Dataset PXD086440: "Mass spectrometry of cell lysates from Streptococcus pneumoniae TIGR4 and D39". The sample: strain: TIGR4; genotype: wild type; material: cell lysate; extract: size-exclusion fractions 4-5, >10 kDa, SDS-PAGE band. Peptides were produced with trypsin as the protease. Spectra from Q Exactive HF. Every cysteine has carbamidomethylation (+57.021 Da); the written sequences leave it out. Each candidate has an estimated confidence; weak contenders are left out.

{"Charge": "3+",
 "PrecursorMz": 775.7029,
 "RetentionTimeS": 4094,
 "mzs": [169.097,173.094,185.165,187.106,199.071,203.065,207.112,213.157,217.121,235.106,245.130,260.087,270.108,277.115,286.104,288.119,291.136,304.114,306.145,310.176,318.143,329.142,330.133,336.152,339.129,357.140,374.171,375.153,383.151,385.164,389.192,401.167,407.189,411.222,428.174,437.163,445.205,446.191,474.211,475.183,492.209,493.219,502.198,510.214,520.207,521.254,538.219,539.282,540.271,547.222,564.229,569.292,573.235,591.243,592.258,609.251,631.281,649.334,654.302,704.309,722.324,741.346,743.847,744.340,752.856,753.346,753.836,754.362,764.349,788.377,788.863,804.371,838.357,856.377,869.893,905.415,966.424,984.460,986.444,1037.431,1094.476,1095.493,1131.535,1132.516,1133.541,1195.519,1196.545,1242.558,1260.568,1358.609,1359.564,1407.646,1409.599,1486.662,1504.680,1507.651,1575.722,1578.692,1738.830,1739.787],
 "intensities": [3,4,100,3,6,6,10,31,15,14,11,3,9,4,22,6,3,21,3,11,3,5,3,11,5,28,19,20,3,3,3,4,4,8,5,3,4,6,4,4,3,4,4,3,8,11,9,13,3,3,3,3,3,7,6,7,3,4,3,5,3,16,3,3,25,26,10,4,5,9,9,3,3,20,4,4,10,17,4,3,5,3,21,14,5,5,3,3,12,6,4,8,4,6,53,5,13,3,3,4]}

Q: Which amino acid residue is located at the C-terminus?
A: The residue is lysine (K).

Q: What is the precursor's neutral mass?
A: By the relation M = (m/z − 1.00728) × 3, M is 2324.087 Da.

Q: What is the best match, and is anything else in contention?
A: IVSDTAYAPFEFKDSDQTYK 99%

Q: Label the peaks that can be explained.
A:
m/z 169.097: internal AP
m/z 185.165: a2
m/z 187.106: internal VS
m/z 203.065: internal SD
m/z 207.112: internal AY-CO
m/z 213.157: b2
m/z 235.106: internal AY
m/z 245.130: internal PF
m/z 270.108: internal DTA-H2O
m/z 277.115: internal FE
m/z 286.104: internal SDT-H2O
m/z 288.119: internal DTA
m/z 304.114: internal SDT
m/z 306.145: internal AYA
m/z 310.176: y2
m/z 318.143: internal TAY-H2O
m/z 336.152: internal TAY
m/z 374.171: internal PFE
m/z 375.153: internal SDTA
m/z 407.189: internal TAYA
m/z 411.222: y3
m/z 445.205: internal APFE
m/z 539.282: y4
m/z 569.292: b6-H2O
m/z 649.334: internal PFEFK
m/z 654.302: y5
m/z 741.346: y6
m/z 743.847: y12-H2O++
m/z 744.340: y12-NH3++
m/z 752.856: y12++
m/z 788.377: y13++
m/z 838.357: y7-H2O
m/z 856.377: y7
m/z 869.893: y14++
m/z 905.415: y15++
m/z 984.460: y8
m/z 1131.535: y9
m/z 1242.558: y10-H2O
m/z 1260.568: y10
m/z 1407.646: y11
m/z 1486.662: y12-H2O
m/z 1504.680: y12
m/z 1575.722: y13
m/z 1738.830: y14

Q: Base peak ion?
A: The annotation at m/z 185.165 is a2, which stands for the first 2 residues (IV), charge 1+, minus CO.

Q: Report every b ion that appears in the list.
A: b2.

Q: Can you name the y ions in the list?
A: y2, y3, y4, y5, y6, y7, y8, y9, y10, y11, y12, y13, y14 and y15.